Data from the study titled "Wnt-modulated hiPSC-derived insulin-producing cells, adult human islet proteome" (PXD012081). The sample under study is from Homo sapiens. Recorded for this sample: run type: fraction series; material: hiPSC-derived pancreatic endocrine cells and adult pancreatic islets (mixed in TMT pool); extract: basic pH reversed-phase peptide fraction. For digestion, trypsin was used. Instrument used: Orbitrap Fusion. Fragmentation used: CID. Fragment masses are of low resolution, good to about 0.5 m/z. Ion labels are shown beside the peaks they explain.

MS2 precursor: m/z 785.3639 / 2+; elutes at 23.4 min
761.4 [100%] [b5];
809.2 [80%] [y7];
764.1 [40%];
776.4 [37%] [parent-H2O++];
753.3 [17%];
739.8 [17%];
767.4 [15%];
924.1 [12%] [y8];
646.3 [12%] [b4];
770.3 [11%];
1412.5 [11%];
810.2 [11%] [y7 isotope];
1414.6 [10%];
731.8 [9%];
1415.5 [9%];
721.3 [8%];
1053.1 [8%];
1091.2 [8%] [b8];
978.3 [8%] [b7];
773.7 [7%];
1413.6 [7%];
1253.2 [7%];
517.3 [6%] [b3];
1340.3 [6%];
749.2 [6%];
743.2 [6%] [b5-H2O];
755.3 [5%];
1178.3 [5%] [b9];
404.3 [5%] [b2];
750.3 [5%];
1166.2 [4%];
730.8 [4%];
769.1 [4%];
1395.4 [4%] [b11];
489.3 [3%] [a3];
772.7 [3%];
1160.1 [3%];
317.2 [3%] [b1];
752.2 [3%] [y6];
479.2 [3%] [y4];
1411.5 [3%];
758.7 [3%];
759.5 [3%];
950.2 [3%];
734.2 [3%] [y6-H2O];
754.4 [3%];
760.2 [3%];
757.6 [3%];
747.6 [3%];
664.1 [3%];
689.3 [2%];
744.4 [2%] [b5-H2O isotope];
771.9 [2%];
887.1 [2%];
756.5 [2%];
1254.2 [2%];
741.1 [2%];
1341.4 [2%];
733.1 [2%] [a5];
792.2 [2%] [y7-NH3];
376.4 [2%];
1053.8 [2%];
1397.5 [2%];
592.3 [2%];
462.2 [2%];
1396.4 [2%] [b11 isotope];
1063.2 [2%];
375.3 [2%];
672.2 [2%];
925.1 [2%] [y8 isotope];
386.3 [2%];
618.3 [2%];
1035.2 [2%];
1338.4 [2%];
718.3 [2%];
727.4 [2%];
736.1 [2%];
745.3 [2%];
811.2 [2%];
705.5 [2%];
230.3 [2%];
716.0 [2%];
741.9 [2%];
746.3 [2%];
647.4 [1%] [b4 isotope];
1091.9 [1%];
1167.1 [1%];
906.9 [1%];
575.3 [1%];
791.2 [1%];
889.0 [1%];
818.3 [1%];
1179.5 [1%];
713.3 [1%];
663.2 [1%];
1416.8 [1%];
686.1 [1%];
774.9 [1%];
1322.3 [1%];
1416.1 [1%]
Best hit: (tmt)-SSLEDGC(cam)LSC(cam)GR 99%
Modifications: a TMT 6/10/11-plex tag on the N-terminus, carbamidomethylation on C7 and carbamidomethylation on C10
Elemental formula: C58[13C]4H105N18[15N]O24S2
Monoisotopic mass: 1568.7126 Da
Error: +0.4 ppm
Share of listed intensity explained: 50%
Bonds covered: 10 of 11
Protein: DNA (cytosine-5)-methyltransferase 3B (DNMT3B, Q9UBC3)
Position in protein: 429-440
Neutral mass: 1568.713 Da
Residues whose order the peaks leave open: C10-G11